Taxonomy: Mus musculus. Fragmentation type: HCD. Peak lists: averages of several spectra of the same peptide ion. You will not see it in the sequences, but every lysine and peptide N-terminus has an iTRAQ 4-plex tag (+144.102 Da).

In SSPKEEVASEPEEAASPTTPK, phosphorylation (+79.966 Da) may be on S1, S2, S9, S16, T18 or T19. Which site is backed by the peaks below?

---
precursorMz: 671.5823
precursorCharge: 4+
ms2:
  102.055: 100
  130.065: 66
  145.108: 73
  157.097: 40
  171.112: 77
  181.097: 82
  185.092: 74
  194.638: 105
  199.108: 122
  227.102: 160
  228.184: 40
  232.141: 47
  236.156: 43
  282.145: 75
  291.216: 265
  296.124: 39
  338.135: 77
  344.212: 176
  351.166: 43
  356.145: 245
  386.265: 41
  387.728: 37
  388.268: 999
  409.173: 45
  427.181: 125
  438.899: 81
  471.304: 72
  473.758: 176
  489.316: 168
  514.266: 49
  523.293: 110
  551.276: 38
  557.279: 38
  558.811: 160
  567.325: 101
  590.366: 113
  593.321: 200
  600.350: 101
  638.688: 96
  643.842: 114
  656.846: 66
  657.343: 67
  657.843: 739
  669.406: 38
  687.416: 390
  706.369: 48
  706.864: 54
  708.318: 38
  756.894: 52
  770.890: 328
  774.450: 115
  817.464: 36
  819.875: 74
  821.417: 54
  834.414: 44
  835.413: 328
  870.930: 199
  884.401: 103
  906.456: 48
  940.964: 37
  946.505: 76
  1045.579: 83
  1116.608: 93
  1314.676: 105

Checked against b6++ at 473.758, b8++ at 558.811 and b8 at 1116.608: S9 fits, no fit for S2. The ions y6++ at 387.728, y6 at 774.450 and b13++ at 884.401 fit S9 and not S16. The assignment to S9 agrees with b6++ at 473.758, b8++ at 558.811 and b8 at 1116.608, while the assignment to S1 does not. Answer: S9 (SSPKEEVAS[Phospho]EPEEAASPTTPK).

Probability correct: 0.99
Assignments:
* 291.22 = y1
* 388.27 = y2
* 194.64 = y2++
* 489.32 = y3
* 590.37 = y4
* 687.42 = y5
* 344.21 = y5++
* 774.45 = y6
* 387.73 = y6++
* 232.14 = b1
* 817.46 = b5
* 946.51 = b6
* 473.76 = b6++
* 1045.58 = b7
* 523.29 = b7++
* 1116.61 = b8
* 558.81 = b8++
* 819.88 = b12++
* 884.40 = b13++
* 471.30 = y3-H2O
* 236.16 = y3-H2O++
* 669.41 = y5-H2O
* 593.32 = b9-H3PO4++
* 1314.68 = b10-H3PO4
* 657.84 = b10-H3PO4++
* 706.37 = b11-H3PO4++
* 770.89 = b12-H3PO4++
* 835.41 = b13-H3PO4++
* 870.93 = b14-H3PO4++
* 906.46 = b15-H3PO4++
* 157.10 = internal SP-CO
* 171.11 = internal VA
* 181.10 = internal PT-H2O
* 185.09 = internal SP
* 199.11 = internal PT
* 227.10 = internal EP
* 338.14 = internal EPE-H2O
* 356.15 = internal EPE
* 427.18 = internal PEEA
* 102.06 = imm. E
* 145.11 = whole tag
* 706.86 = b11-H3PO4++ isotope